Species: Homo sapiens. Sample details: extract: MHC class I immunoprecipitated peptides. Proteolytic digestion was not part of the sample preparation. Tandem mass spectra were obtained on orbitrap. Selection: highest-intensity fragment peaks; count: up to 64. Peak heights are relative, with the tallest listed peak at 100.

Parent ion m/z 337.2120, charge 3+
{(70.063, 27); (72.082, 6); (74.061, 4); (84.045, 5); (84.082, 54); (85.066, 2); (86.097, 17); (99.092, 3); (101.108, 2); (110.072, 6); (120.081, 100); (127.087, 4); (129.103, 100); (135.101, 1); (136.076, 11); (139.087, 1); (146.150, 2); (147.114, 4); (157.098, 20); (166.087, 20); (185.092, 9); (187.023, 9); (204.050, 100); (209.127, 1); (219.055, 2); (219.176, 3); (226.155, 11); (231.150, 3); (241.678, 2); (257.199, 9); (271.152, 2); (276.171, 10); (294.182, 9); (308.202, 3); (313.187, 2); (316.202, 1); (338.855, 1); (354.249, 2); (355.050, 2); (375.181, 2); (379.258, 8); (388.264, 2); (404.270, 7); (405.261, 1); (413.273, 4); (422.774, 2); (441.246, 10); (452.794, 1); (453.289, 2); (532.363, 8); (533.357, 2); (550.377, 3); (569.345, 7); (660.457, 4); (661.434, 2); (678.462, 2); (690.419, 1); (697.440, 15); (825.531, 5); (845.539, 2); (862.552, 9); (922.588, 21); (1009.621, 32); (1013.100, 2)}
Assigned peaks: 166.087 [y(1)]; 294.182 [y(2)]; 441.246 [y(3)]; 569.345 [y(4)]; 697.440 [y(5)]; 825.531 [y(6)]; 413.273 [y(6)^2]; 922.588 [y(7)]; 308.202 [y(7)^3]; 185.092 [b(2)]; 313.187 [b(3)]; 157.098 [b(3)^2]; 422.774 [b(7)^2]; 276.171 [y(2)-H2O]; 453.289 [y(7)-NH3^2]; 1009.621 [prec]; 354.249 [internal PKK]; 532.363 [internal KKKF]; 70.063 [immonium P]; 84.082 [immonium K-NH3]; 101.108 [immonium K]; 120.081 [immonium F]
Peptide call: SPKKKFKF
ID confidence: very strong, 99%
Modifications: none | Molecular formula: C50H80N12O10 | Intensity explained: 51% | Bonds covered: 7 of 7 | Order not shown by the fragments: none